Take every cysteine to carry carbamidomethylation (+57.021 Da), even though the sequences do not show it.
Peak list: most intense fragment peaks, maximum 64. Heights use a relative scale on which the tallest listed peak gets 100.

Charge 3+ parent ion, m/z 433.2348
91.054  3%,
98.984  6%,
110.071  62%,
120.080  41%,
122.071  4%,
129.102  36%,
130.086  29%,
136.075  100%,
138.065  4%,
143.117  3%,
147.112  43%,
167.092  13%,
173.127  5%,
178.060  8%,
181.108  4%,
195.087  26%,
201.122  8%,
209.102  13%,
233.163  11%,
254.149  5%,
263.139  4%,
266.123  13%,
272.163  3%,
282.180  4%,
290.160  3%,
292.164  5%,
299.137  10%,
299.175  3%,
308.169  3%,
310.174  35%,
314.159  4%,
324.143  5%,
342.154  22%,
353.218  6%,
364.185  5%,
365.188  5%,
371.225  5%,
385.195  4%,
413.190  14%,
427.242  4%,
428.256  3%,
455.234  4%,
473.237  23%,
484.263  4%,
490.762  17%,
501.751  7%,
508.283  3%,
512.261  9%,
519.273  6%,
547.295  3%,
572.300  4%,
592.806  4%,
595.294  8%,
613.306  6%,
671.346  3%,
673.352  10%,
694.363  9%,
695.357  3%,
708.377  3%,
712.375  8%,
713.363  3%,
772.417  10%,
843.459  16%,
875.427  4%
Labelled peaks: 147.112 -> y1+ +K, 310.174 -> y2+ +Y, 473.237 -> y3+ +Y, 572.300 -> y4+ +V, 673.352 -> y5+ +T, 772.417 -> y6+ +V, 843.459 -> y7+ +A, 490.762 -> y8++ +H, 519.273 -> y9++ +G, 592.806 -> y10++ +F, 455.234 -> b4+, 129.102 -> y1-H2O+, 130.086 -> y1-NH3+, 292.164 -> y2-H2O+, 708.377 -> b7-H2O+, 233.163 -> a2+, 427.242 -> a4+, 167.092 -> int(GH-CO), 173.127 -> int(VT-CO), 181.108 -> int(HA-CO), 195.087 -> int(GH), 201.122 -> int(VT), 209.102 -> int(HA), 263.139 -> int(VY), 266.123 -> int(GHA), 308.169 -> int(HAV), 342.154 -> int(FGH), 364.185 -> int(TVY), 365.188 -> int(GHAV), 371.225 -> int(AVTV), 413.190 -> int(FGHA), 110.071 -> Imm-H, 120.080 -> Imm-F, 136.075 -> Imm-Y
Top candidate: IFGHAVTVYYK
Confidence: 0.99
Chemical formula: C64H92N14O15
Calculated monoisotopic mass: 1296.6867 Da
Precursor mass error: -3.1 ppm
Matched intensity: 80%
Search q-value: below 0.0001
Protein match: Isocitrate dehydrogenase [NADP] (idh, A0A0K2G8E9)
Residues: 267-277
Residues whose order the peaks leave open: none

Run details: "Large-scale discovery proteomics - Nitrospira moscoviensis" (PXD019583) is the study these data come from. Organism: Nitrospira moscoviensis. Sample conditions: run type: fraction series; strain: M-1; genome: NZ_CP011801.1; material: cells; medium: NOB mineral salts medium with nitrite; setting: membrane bioreactor, steady state; extract: soluble protein fraction, high pH reversed-phase fractionated; fraction: high pH fraction 8. For digestion, trypsin was used. Which instrument? Q Exactive.